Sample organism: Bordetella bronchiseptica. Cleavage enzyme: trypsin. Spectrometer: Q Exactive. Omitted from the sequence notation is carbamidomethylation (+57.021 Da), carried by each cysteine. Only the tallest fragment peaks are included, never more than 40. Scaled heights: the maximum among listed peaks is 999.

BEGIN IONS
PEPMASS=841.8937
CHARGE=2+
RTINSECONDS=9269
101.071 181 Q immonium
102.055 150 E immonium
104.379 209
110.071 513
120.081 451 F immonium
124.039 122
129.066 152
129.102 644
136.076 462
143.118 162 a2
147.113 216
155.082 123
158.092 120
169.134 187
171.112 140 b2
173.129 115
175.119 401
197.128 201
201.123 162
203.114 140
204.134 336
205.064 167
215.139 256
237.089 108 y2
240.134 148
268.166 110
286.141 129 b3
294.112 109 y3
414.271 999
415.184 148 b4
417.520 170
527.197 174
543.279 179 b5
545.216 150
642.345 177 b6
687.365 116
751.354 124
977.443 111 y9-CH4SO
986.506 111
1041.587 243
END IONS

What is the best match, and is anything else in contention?
VADEKVPFDQLM(ox)GM(ox)A
Reliability: very strong, 99%

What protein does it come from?
Trigger factor (tig, Q7WK84), residues 422 to 436.

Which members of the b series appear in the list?
b2, b3, b4, b5 and b6.